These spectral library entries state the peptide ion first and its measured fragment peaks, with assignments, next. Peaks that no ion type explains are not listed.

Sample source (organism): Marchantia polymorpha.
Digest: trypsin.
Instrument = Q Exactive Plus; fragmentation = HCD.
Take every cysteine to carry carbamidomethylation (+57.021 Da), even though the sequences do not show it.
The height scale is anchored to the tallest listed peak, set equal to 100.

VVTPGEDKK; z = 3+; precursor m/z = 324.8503
101.108,4 (imm. K)
102.055,12 (imm. E)
127.086,6 (internal PG-CO)
129.102,47 (y(1)-H2O)
129.594,4 (y(2)-NH3 2+)
130.086,17 (y(1)-NH3)
147.113,29 (y(1))
155.081,13 (internal PG)
171.113,15 (internal TP-CO)
171.149,77 (a(2))
173.128,33 (internal VT-CO)
181.097,4 (internal TP-H2O)
199.108,7 (internal TP)
199.144,19 (b(2))
201.123,20 (internal VT)
244.128,10 (internal DK)
257.198,7 (y(2)-H2O)
275.207,34 (y(2))
284.123,8 (internal PGE)
328.173,19 (y(6)-H2O 2+)
337.179,100 (y(6) 2+)
378.698,7 (y(7)-H2O 2+)
387.702,18 (y(7) 2+)
390.232,7 (y(3))
399.150,38 (internal PGED)
428.226,3 (y(8)-H2O 2+)
519.274,4 (y(4))
527.244,15 (internal PGEDK)
558.285,5 (y(5)-H2O)
576.298,39 (y(5))
655.338,5 (y(6)-H2O)
673.351,55 (y(6))
Confidence: 99%

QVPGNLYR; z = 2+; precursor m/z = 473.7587
101.071,3 (a(1))
112.087,1 (imm. R-NH3)
127.086,2 (internal PG-CO)
136.076,6 (imm. Y)
155.081,4 (internal PG)
158.092,2 (y(1)-NH3)
175.119,10 (y(1))
200.139,53 (a(2))
210.123,12 (b(2)-H2O)
211.107,4 (b(2)-NH3)
228.134,11 (b(2))
269.124,4 (internal PGN)
338.181,3 (y(2))
351.681,5 (y(6)-NH3 2+)
354.212,3 (a(4))
360.195,37 (y(6) 2+)
382.207,3 (b(4))
451.266,2 (y(3))
464.755,3 (prec-H2O 2+)
545.271,1 (internal PGNLY)
565.309,4 (y(4))
605.304,2 (y(5)-NH3)
622.329,18 (y(5))
702.356,4 (y(6)-NH3)
719.382,100 (y(6))
Confidence: 99%

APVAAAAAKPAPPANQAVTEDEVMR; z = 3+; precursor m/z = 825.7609
141.102,23 (a(2))
169.097,56 (b(2))
169.134,16 (internal PV-CO)
175.119,17 (y(1))
197.128,17 (internal PV)
200.140,14 (internal AK)
240.168,9 (a(3))
268.165,48 (b(3))
285.156,18 (internal AAAA)
311.207,16 (a(4))
339.203,50 (b(4))
382.246,13 (a(5))
410.242,32 (b(5))
453.282,8 (a(6))
481.276,32 (b(6))
534.269,12 (y(4))
552.310,19 (b(7))
557.328,10 (b(13) 2+)
623.352,15 (b(8))
713.896,17 (b(16) 2+)
749.403,11 (b(17) 2+)
778.352,20 (y(6))
778.870,100 (y(14) 2+)
862.906,9 (y(16) 2+)
879.386,71 (y(7))
919.528,14 (b(11))
926.961,18 (y(17) 2+)
978.453,43 (y(8))
997.998,24 (y(19) 2+)
1033.522,16 (y(20) 2+)
1049.487,45 (y(9))
1069.027,25 (y(21) 2+)
1104.560,29 (y(22) 2+)
1154.085,17 (y(23) 2+)
1177.539,10 (y(10))
1184.657,8 (b(14))
1291.573,11 (y(11))
1459.659,14 (y(13))
1556.712,21 (y(14))
1724.818,31 (y(16))
Confidence: 99%

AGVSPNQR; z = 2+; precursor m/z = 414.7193
101.071,11 (a(2))
112.087,9 (imm. R-NH3)
129.066,17 (b(2))
158.092,16 (y(1)-NH3)
175.119,55 (y(1))
226.118,5 (internal GVS-H2O)
228.133,21 (b(3))
244.130,10 (internal GVS)
257.640,30 (y(4) 2+)
297.156,5 (b(4)-H2O)
301.156,23 (y(5) 2+)
315.168,10 (b(4))
417.221,7 (y(3))
514.272,83 (y(4))
601.304,100 (y(5))
700.377,8 (y(6))
757.401,9 (y(7))
Confidence: 99%

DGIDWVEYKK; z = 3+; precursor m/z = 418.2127
102.055,11 (imm. E)
129.102,100 (y(1)-H2O)
130.086,21 (y(1)-NH3)
136.075,15 (imm. Y)
145.060,25 (a(2))
147.112,31 (y(1))
159.091,40 (imm. W)
173.055,24 (b(2))
275.207,23 (y(2))
401.171,19 (b(4))
426.735,7 (y(6) 2+)
438.271,27 (y(3))
484.246,30 (y(7) 2+)
540.792,7 (y(8) 2+)
549.305,19 (y(4)-H2O)
567.312,57 (y(4))
569.300,12 (y(9) 2+)
587.240,8 (b(5))
666.382,53 (y(5))
852.452,10 (y(6))
967.490,18 (y(7))
Confidence: 99%

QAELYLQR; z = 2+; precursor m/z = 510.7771
101.071,24 (a(1))
102.055,18 (imm. E)
136.075,23 (imm. Y)
175.119,50 (y(1))
182.092,26 (b(2)-H2O)
183.076,15 (b(2)-NH3)
200.102,12 (b(2))
303.176,19 (y(2))
311.134,12 (b(3)-H2O)
312.119,20 (b(3)-NH3)
416.260,49 (y(3))
425.200,12 (b(4)-NH3)
501.771,100 (prec-H2O 2+)
579.324,71 (y(4))
692.406,40 (y(5))
821.449,55 (y(6))
892.487,13 (y(7))
Confidence: 99%